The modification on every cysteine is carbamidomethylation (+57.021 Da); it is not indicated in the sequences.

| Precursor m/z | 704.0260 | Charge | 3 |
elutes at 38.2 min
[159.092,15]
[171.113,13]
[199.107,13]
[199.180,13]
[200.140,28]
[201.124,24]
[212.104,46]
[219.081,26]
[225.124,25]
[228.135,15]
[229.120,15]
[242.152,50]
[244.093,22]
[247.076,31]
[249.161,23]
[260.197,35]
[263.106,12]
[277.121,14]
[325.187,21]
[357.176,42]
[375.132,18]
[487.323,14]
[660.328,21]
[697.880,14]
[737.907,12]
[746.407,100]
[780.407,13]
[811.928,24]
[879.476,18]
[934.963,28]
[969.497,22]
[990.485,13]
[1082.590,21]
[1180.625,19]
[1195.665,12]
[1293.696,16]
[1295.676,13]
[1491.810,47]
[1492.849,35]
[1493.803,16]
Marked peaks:
260.197  y2
487.323  y4
1293.696  y11
697.880  y12++
1491.810  y13
746.407  y13++
811.928  y14++
934.963  y16++
242.152  b2
357.176  b3
990.485  y17-NH3++
225.124  b2-NH3
171.113  int(PT-CO)
199.107  int(PT)
200.140  int(NI-CO)
219.081  int(DM-CO)
228.135  int(NI)
244.093  int(QD)
247.076  int(DM)
375.132  int(QDM)
Candidate peptides: {"LQDMMPTSSFDKIENILK": "highly likely"}
Mods: none
Elemental formula: C92H152N22O30S2
Calculated mass: 2109.0486 Da
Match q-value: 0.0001
Residues the ladder does not order: L1-Q2, S8-E14, N15-I16, L17-K18

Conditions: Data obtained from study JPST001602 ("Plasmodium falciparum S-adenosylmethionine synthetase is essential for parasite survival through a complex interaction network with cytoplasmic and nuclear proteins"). Sample conditions: organism: Plasmodium falciparum; strain: NF54; extract: streptavidin pull-down of biotinylated proteins; method: nanoLC-MS/MS Orbitrap Exploris 480 DDA positive mode. Proteolysis: trypsin. Fragmentation used: HCD.